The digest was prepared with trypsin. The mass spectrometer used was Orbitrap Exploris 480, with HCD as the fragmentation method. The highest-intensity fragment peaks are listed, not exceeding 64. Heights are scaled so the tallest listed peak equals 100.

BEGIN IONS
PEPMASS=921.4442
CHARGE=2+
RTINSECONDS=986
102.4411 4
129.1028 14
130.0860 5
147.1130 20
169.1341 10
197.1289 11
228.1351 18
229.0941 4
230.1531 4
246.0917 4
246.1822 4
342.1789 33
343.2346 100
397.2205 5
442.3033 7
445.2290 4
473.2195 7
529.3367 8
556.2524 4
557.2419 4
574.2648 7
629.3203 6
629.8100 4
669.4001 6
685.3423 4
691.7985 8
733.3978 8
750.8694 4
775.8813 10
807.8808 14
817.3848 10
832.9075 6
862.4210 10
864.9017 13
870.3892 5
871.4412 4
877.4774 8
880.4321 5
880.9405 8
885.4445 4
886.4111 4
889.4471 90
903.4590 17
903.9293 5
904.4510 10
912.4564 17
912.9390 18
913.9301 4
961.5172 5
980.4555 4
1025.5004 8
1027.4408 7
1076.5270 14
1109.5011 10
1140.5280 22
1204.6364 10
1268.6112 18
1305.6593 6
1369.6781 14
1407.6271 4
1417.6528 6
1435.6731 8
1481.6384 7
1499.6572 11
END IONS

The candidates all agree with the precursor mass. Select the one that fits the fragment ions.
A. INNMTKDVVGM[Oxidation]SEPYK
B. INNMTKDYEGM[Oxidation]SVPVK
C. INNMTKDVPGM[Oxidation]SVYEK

B - INNMTKDYEGM[Oxidation]SVPVK. Matched b and y ions by option: 15 for A, 22 for B and 14 for C.

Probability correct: 99%
Fragment assignments: y3 = 343.2346, precursor-CH4SO(2+) = 889.4471, b3 = 342.1789, y10 = 1140.5280, y1 = 147.1130, b2 = 228.1351, y11 = 1268.6112, precursor-NH3(2+) = 912.9390, y14(2+) = 807.8808, y12 = 1369.6781, y1-H2O = 129.1028, y10-CH4SO = 1076.5270, y15(2+) = 864.9017, internal VP = 197.1289, b13 = 1499.6572, b7 = 817.3848, y14-CH4SO(2+) = 775.8813, internal VP-CO = 169.1341, b9 = 1109.5011, y9 = 1025.5004, y5 = 529.3367, y7 = 733.3978, b12-H2O(2+) = 691.7985, b13-H2O = 1481.6384, y4 = 442.3033, b5 = 574.2648, b4 = 473.2195, y15-CH4SO(2+) = 832.9075, y7-CH4SO = 669.4001, y1-NH3 = 130.0860, b8 = 980.4555, y13(2+) = 750.8694, y2 = 246.1822, y12(2+) = 685.3423, b5-NH3 = 557.2419, internal NM = 246.0917, internal NN = 229.0941, b5-H2O = 556.2524, internal TK = 230.1531